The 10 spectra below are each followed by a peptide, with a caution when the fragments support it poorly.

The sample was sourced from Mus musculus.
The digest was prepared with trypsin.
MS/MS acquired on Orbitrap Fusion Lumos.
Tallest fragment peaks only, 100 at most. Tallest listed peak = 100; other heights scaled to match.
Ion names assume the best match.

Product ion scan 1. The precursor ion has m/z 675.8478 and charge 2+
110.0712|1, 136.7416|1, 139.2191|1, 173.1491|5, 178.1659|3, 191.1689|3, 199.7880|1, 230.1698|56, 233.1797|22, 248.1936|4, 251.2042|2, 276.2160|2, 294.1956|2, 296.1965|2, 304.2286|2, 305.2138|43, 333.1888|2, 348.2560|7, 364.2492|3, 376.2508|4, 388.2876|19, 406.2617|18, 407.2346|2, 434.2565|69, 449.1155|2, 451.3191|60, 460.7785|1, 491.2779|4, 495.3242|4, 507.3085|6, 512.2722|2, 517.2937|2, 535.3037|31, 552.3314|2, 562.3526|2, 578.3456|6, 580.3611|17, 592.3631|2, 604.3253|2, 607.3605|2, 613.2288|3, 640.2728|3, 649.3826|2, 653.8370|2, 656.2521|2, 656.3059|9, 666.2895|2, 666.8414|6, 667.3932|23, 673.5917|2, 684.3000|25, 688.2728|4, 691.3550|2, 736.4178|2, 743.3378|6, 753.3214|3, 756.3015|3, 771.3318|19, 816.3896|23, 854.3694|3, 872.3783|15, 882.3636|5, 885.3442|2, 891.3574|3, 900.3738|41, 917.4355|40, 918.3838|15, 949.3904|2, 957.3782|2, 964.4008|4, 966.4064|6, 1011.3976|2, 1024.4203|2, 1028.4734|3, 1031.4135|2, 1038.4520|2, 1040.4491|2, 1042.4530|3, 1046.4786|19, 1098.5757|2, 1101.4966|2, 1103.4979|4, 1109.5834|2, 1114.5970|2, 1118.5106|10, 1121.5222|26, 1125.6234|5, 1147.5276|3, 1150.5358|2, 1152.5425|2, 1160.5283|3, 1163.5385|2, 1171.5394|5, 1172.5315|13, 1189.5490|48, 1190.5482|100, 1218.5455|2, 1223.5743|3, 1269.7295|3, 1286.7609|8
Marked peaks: none
Peptide call: no peptide assigned

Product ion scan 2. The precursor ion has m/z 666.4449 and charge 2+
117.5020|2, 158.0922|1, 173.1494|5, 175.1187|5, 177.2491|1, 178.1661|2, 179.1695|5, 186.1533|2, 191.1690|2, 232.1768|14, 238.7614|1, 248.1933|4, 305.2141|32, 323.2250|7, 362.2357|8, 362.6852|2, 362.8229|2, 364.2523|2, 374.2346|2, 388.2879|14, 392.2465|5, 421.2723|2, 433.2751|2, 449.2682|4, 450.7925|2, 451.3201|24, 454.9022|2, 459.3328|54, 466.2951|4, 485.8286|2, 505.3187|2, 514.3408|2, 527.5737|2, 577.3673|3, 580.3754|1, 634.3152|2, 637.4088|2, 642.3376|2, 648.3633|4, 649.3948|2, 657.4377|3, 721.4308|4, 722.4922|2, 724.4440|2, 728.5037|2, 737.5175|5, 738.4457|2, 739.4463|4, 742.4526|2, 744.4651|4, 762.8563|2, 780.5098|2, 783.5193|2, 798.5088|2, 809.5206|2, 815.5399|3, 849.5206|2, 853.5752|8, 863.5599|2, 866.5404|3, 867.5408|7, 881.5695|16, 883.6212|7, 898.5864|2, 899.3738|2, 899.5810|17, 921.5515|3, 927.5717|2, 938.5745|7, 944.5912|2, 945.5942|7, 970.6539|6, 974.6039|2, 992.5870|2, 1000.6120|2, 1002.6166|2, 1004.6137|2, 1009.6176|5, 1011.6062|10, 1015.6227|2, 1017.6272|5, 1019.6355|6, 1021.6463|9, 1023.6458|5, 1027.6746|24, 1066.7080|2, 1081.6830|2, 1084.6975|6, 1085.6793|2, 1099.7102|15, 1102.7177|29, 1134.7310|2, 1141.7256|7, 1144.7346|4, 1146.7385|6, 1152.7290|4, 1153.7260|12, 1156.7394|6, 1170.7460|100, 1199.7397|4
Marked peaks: none
Peptide call: none found

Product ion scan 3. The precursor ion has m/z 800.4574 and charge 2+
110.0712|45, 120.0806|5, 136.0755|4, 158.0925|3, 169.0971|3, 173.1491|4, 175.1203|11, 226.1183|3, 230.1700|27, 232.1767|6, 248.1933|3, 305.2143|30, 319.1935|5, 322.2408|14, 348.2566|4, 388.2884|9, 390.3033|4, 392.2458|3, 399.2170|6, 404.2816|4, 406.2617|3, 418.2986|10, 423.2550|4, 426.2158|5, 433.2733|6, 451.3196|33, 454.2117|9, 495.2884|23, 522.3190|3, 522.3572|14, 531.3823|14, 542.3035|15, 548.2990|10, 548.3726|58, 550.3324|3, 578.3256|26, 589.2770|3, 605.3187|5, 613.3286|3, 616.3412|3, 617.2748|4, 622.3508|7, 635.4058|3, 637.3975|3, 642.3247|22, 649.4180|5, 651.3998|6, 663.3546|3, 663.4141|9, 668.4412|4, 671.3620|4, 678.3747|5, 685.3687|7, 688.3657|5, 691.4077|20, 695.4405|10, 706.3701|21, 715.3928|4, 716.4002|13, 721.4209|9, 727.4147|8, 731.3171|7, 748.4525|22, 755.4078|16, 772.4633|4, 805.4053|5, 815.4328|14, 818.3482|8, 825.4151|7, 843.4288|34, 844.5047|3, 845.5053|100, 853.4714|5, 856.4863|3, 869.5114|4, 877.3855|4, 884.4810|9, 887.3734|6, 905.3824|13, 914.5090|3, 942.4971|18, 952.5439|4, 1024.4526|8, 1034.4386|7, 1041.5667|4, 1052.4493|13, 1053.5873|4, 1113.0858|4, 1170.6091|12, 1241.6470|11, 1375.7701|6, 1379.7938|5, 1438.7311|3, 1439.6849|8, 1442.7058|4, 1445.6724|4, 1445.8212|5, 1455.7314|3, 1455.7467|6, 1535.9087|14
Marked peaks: none
Peptide call: unknown

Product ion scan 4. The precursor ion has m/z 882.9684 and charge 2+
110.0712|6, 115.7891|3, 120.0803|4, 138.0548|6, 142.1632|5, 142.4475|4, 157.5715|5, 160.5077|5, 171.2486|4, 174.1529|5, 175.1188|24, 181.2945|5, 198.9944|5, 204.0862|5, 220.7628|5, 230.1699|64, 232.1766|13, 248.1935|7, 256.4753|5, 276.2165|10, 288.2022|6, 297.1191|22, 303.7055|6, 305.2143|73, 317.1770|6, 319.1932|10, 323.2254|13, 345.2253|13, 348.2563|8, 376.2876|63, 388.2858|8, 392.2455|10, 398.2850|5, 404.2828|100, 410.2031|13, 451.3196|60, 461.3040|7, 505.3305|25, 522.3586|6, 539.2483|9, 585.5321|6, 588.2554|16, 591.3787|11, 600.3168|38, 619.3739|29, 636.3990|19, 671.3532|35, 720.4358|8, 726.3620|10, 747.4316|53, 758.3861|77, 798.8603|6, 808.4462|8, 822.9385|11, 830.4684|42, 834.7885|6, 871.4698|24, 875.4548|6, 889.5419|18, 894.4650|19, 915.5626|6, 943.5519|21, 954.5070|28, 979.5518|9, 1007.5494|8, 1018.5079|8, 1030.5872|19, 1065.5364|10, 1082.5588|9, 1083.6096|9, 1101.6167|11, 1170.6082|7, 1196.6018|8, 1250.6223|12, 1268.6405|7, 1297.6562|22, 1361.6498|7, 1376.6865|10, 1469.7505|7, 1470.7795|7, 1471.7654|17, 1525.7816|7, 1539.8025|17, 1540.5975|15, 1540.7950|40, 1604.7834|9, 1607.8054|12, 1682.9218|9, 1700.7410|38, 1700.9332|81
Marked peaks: 451.32 -> y1 +K[+304.2071], 600.32 -> y2 +C[+45.9877], 671.35 -> y3 +A, 758.39 -> y4 +S, 871.47 -> y5 +I, 1018.51 -> y6 +M[+15.9949], 1361.65 -> y9 +TNQ, 404.28 -> b1 +[+304.2071]-V, 505.33 -> b2 +T, 619.37 -> b3 +N, 747.43 -> b4 +Q, 894.47 -> b5 +M[+15.9949], 1007.55 -> b6 +I, 954.51 -> y6-CH4SO, 1082.56 -> y7-CH4SO, 1196.60 -> y8-CH4SO, 1297.66 -> y9-CH4SO, 830.47 -> b5-CH4SO, 943.55 -> b6-CH4SO, 1030.59 -> b7-CH4SO, 1101.62 -> b8-CH4SO, 1250.62 -> b9-CH4SO, 376.29 -> a1, 591.38 -> a3, 979.55 -> a6, 305.21 -> cleaved tag
Peptide call: [+304.2071]-VTNQM[+15.9949]ISAC[+45.9877]K[+304.2071] (good)
Species: Mus musculus

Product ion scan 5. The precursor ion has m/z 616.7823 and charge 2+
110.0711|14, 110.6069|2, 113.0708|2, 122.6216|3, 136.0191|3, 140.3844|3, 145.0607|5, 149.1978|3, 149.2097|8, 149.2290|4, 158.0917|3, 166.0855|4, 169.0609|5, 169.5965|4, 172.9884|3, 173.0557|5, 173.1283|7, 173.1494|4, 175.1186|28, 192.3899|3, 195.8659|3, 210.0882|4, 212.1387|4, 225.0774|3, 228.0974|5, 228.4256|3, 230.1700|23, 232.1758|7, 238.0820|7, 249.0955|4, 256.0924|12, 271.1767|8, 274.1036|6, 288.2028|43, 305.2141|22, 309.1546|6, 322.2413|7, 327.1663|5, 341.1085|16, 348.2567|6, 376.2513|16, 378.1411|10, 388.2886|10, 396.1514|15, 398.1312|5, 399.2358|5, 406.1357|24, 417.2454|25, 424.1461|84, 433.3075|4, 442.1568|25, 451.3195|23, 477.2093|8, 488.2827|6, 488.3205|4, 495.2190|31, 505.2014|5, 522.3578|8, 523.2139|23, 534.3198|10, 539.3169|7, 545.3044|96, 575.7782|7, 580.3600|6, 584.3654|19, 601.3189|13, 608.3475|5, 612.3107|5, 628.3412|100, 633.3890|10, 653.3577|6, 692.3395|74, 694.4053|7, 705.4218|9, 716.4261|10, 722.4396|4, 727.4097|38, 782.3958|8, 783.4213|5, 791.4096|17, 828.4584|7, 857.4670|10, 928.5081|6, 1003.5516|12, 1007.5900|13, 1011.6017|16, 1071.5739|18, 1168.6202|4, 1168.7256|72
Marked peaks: 175.12 -> y1 +R, 288.20 -> y2 +L, 417.25 -> y3 +E, 545.30 -> y4 +Q, 158.09 -> y1-NH3, 271.18 -> y2-NH3, 399.24 -> y3-H2O
Peptide call: (ac)-M(ox)SEPQGQELR (tentative)

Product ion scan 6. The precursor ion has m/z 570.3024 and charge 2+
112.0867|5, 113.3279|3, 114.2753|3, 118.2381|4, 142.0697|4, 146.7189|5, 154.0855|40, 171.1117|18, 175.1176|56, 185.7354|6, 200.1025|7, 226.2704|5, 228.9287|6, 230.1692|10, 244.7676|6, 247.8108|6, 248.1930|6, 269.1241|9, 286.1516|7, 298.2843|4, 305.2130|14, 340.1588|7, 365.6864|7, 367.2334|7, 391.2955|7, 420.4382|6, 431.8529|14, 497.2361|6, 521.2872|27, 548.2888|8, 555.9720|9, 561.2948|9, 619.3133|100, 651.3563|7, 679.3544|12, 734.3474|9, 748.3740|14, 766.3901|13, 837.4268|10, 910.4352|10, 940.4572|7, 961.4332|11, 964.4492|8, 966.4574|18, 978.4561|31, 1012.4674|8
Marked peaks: 175.12 -> y1 +R, 619.31 -> y6, 734.35 -> y7 +D, 521.29 -> b2 +(tmtpro)-TD, 679.35 -> b4 +GT, 766.39 -> b5 +S, 837.43 -> b6 +A, 286.15 -> y2-NH3, 748.37 -> b5-H2O, 651.36 -> a4, 561.29 -> p-H2O^2+, 200.10 -> int. AQ, 112.09 -> imm(R-NH3), 305.21 -> cleaved tag
Peptide call: (tmtpro)-TDGTSAQR (good)
Species: Mus musculus

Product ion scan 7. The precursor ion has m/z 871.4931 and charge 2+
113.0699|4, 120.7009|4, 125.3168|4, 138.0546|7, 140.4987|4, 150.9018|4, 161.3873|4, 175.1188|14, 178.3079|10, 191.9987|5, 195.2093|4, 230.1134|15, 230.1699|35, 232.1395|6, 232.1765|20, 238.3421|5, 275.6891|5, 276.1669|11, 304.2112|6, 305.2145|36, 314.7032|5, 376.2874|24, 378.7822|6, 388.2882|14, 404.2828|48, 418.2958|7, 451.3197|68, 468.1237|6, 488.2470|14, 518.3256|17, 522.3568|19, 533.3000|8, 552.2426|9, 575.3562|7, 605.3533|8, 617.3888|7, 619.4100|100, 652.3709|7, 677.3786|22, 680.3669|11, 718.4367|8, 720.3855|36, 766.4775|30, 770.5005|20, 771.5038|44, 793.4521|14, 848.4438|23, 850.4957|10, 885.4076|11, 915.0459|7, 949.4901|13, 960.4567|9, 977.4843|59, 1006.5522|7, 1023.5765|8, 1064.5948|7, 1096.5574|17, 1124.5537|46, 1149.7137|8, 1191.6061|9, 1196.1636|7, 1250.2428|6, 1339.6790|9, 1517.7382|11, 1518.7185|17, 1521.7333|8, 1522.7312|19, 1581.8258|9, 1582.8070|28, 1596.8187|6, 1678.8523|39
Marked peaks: none
Peptide call: not identified

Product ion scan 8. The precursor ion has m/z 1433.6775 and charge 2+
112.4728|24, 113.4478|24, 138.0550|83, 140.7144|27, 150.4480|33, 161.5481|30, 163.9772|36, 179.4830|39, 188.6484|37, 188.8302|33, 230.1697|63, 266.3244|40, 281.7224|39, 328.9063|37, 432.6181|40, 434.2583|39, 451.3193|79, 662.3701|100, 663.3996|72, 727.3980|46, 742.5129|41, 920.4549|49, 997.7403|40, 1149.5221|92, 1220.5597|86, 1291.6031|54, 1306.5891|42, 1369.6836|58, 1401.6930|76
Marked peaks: 451.32 -> y1 +K(tmtpro), 727.40 -> y3 +EM(ox), 434.26 -> b1 +(tmtpro)-E, 662.37 -> b3 +LD, 920.45 -> b5 +EE, 1149.52 -> b7 +ND, 1220.56 -> b8 +A, 1291.60 -> b9 +A, 663.40 -> y3-CH4SO
Peptide call: (tmtpro)-ELDEENDAAEM(ox)ETTQIEM(ox)K(tmtpro) (good)
Species: Mus musculus

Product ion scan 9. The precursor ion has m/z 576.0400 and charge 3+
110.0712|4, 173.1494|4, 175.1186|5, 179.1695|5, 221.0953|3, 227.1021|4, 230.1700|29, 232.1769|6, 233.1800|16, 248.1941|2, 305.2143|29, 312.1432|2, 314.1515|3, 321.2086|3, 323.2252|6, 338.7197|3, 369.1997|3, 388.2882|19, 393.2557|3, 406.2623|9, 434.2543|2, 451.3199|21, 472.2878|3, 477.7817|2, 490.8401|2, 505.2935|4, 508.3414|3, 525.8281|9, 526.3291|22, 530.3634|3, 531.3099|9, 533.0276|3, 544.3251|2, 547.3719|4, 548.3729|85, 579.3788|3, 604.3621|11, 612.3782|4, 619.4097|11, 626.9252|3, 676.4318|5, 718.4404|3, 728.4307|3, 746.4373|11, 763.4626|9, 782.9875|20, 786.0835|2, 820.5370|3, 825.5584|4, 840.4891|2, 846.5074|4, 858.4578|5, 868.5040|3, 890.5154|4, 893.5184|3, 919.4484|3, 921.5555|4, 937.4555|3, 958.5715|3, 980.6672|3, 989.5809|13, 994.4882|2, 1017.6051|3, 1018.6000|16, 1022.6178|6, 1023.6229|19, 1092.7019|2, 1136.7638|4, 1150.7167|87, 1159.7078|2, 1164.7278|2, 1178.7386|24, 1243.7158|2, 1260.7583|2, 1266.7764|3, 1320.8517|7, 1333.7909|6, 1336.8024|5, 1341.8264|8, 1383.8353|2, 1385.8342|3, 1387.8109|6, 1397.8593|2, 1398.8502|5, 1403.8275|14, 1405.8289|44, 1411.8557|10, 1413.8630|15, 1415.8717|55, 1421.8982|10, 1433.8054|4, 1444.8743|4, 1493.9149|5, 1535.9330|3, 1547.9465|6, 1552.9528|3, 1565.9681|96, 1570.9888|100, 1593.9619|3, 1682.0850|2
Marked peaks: none
Peptide call: no confident match

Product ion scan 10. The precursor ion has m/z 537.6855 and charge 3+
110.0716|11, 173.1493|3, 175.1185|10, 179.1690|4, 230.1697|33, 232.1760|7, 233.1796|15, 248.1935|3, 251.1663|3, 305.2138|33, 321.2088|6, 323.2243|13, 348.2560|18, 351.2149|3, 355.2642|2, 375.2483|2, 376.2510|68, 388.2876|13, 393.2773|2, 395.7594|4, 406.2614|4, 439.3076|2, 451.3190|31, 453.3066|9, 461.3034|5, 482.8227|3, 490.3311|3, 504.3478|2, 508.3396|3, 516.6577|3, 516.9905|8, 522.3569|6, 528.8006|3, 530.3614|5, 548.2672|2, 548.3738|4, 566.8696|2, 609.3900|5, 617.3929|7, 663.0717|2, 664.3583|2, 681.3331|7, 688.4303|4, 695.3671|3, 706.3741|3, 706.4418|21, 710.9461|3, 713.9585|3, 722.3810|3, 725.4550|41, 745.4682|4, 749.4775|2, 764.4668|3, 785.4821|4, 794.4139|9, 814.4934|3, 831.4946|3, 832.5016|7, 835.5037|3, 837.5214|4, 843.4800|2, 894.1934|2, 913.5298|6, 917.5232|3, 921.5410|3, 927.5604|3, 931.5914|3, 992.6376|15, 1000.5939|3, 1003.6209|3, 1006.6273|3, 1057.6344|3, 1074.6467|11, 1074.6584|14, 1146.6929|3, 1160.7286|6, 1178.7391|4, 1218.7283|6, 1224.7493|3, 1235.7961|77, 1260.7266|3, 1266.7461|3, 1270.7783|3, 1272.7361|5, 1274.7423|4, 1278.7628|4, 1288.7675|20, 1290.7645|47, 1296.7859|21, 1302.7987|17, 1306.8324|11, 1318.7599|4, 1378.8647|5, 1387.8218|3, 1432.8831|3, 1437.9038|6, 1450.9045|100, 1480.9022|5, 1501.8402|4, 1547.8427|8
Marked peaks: 451.32 -> y1 +K(tmtpro), 522.36 -> y2 +A, 706.44 -> y4 +SP, 1235.80 -> y6 +PK(tmtpro), 376.25 -> b1 +(tmtpro)-A, 453.31 -> b3^2+ +PK(tmtpro), 992.64 -> b4 +S, 1160.73 -> b6 +PA, 504.35 -> y2-H2O, 688.43 -> y4-H2O, 348.26 -> a1, 617.39 -> int. PK(tmtpro)S, 785.48 -> int. PK(tmtpro)SPA, 305.21 -> cleaved tag
Peptide call: (tmtpro)-APK(tmtpro)SPAK(tmtpro) (tentative)